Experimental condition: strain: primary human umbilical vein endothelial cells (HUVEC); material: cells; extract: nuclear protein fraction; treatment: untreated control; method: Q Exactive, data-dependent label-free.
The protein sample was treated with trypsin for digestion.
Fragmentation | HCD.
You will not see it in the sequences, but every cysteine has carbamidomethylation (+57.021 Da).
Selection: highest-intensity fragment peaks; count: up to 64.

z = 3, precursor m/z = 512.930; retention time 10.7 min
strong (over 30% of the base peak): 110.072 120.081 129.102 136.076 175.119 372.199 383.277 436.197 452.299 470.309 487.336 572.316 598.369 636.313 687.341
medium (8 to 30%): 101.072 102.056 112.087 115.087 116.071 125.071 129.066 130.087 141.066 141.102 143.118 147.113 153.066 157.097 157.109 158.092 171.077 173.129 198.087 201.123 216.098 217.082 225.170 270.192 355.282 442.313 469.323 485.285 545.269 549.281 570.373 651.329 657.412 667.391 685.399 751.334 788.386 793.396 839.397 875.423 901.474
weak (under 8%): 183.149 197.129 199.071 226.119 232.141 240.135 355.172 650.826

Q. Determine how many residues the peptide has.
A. 13 residues long.

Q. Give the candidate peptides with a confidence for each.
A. {"RILSQSTDSLNM(+15.99)R": 0.99}

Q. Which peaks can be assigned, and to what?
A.
  175.12 y1
  436.20 y3
  549.28 y4
  636.31 y5
  751.33 y6
  270.19 b2
  383.28 b3
  470.31 b4
  598.37 b5
  685.40 b6
  901.47 b8
  157.11 y1-H2O
  158.09 y1-NH3
  153.07 y2-NH3^2
  372.20 y3-CH4SO
  485.29 y4-CH4SO
  572.32 y5-CH4SO
  687.34 y6-CH4SO
  788.39 y7-CH4SO
  875.42 y8-CH4SO
  452.30 b4-H2O
  667.39 b6-H2O
  355.28 a3
  442.31 a4
  570.37 a5
  101.07 immonium Q
  112.09 immonium R-NH3

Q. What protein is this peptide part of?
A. Rho guanine nucleotide exchange factor 2 (ARHGEF2, Q92974), residues 169 to 181.

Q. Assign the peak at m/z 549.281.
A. m/z 549.281 represents y4, namely the last 4 residues (LNMR), charge 1+.

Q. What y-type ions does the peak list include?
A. y1, y3, y4, y5 and y6.